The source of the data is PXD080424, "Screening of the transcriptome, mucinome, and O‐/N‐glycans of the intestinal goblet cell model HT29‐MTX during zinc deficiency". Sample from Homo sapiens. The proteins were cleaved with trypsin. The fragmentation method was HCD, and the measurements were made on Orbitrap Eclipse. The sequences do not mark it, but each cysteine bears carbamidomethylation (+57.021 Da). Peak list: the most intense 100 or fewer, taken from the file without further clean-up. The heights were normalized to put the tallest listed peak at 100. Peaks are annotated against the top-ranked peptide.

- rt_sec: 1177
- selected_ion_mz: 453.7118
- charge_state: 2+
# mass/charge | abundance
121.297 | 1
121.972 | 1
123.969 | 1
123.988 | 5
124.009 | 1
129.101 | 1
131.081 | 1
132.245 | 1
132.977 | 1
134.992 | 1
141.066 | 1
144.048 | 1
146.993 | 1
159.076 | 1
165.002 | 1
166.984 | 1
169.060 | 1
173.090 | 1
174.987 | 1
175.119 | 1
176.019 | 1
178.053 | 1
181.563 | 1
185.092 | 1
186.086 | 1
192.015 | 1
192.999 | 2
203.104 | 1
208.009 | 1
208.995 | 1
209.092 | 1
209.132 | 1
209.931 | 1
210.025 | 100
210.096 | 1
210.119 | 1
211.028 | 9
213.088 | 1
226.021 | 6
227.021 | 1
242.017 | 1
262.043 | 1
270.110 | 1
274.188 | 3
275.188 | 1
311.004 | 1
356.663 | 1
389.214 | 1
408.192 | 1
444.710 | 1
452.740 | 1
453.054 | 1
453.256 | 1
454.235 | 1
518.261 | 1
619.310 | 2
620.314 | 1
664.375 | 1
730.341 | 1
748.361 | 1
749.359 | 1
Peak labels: 131.081 a2 | 141.066 b2-H2O | 159.076 b2 | 175.119 y1 | 270.110 b3-H2O | 274.188 y2 | 389.214 y3 | 444.710 prec-H2O^2+ | 518.261 y4 | 619.310 y5 | 620.314 y5 isotope | 730.341 y6-H2O | 748.361 y6 | 749.359 y6 isotope
Call: GTETEDVR
Estimated probability: 0.90
Calculated mass: 905.4090 Da; Error: +0.0 ppm; Bond coverage: 6 of 7; Residues whose order the peaks leave open: G1-T2